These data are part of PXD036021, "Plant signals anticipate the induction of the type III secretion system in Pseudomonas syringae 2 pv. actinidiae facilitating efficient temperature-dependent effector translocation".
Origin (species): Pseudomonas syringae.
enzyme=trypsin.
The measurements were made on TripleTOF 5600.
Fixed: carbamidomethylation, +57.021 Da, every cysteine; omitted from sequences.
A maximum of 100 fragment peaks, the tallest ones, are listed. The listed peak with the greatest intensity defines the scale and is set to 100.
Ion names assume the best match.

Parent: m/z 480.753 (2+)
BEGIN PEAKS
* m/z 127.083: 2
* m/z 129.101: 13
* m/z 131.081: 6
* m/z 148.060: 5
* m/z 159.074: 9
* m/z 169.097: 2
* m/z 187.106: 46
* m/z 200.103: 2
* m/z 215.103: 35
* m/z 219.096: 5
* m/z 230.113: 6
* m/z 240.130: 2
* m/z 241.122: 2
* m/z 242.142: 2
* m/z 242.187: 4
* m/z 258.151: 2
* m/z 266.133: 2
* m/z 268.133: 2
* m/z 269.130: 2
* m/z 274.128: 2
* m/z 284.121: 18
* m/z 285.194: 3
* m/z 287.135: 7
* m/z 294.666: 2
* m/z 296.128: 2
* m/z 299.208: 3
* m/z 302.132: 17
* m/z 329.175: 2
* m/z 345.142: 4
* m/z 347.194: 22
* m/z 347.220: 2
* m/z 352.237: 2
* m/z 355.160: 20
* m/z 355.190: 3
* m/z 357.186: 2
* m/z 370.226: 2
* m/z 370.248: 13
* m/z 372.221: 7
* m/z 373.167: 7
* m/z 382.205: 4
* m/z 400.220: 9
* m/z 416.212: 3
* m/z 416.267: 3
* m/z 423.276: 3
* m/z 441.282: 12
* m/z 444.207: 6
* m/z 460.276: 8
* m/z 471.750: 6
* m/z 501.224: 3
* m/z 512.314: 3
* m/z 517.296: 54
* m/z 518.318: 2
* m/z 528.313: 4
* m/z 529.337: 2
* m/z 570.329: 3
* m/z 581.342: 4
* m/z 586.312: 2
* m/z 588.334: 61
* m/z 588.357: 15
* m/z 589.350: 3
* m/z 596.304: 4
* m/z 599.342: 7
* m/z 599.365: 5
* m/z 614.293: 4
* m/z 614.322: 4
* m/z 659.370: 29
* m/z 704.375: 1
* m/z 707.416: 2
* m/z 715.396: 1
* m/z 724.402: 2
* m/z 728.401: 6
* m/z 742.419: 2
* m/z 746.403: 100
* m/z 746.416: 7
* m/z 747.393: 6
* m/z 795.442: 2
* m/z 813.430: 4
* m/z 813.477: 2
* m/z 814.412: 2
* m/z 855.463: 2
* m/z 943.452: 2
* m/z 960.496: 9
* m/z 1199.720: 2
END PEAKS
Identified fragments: y1 = 148.06, y2 = 219.10, y3 = 347.19, y4 = 460.28, y5 = 517.30, y6 = 588.33, y6^2+ = 294.67, y7 = 659.37, y8 = 746.40, b2 = 215.10, b3 = 302.13, b4 = 373.17, b5 = 444.21, b6 = 501.22, b7 = 614.32, b8 = 742.42, y6-18 = 570.33, y8-18 = 728.40, b3-18 = 284.12, b4-18 = 355.16, b7-18 = 596.30, b8-18 = 724.40, b9-18 = 795.44, a2 = 187.11, a5 = 416.21, p-18^2+ = 471.75, p = 960.50, int SA-28 = 131.08, int SA = 159.07, int AAG = 200.10, int SAA = 230.11, int LK = 242.19, int SAAG = 287.14, int GLK = 299.21
Peptide matches:
1) DVSAAGLKAE (confidence 99%)
PTMs: none | Chemical formula: C40H69N11O16 | Theoretical neutral mass: 959.4924 Da | Explained intensity: 73% | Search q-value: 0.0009 | Observed mass: 959.491 Da